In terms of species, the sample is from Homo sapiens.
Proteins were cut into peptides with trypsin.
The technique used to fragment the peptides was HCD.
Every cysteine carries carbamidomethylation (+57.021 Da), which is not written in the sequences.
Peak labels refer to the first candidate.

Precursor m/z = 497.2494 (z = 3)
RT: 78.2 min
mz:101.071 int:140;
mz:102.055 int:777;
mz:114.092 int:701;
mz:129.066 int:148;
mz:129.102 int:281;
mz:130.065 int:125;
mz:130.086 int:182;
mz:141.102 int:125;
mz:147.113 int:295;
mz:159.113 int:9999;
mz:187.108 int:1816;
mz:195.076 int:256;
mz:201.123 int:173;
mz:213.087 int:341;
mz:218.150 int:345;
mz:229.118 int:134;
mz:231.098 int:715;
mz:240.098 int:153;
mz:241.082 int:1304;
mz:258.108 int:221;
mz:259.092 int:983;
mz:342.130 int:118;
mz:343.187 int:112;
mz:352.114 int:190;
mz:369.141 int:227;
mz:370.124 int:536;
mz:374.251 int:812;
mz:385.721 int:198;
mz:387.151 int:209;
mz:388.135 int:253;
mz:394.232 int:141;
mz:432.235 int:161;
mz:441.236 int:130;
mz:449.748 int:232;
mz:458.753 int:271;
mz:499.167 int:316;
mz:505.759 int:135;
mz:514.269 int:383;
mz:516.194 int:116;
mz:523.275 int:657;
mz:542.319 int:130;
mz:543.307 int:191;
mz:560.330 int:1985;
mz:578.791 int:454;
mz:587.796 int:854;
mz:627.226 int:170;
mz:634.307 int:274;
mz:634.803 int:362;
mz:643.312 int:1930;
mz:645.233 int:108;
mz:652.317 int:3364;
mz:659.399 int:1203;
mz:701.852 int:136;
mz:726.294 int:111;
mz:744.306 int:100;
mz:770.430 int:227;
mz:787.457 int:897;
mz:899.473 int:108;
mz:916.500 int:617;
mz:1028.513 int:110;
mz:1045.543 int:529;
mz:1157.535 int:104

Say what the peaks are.
- 147.113: y1
- 218.150: y2
- 374.251: y3
- 560.330: y4
- 659.399: y5
- 787.457: y6
- 394.232: y6²⁺
- 916.500: y7
- 458.753: y7²⁺
- 1045.543: y8
- 523.275: y8²⁺
- 587.796: y9²⁺
- 652.317: y10²⁺
- 701.852: y11²⁺
- 187.108: b2
- 129.102: y1-H2O
- 130.086: y1-NH3
- 201.123: y2-NH3
- 542.319: y4-H2O
- 543.307: y4-NH3
- 770.430: y6-NH3
- 385.721: y6-NH3²⁺
- 899.473: y7-NH3
- 449.748: y7-H2O²⁺
- 1028.513: y8-NH3
- 514.269: y8-H2O²⁺
- 578.791: y9-H2O²⁺
- 643.312: y10-H2O²⁺
- 159.113: a2
- 229.118: int(VE)
- 231.098: int(EE-CO)
- 240.098: int(EQ-H2O)
- 241.082: int(EE-H2O)
- 258.108: int(EQ)
- 259.092: int(EE)
- 343.187: int(WR)
- 369.141: int(EEQ-H2O)
- 370.124: int(EEE-H2O)
- 387.151: int(EEQ)
- 388.135: int(EEE)
- 516.194: int(EEEQ)
- 101.071: imm Q
- 102.055: imm E

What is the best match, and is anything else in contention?
  SVEEEEQVWRAK, probability 0.99

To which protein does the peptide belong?
Ribosome-binding protein 1 (RRBP1, Q9P2E9), residues 1148 to 1159.

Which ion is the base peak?
The m/z 159.113 peak is a2, meaning the first 2 residues (SV), charge 1+, minus CO.

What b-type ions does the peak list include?
b2.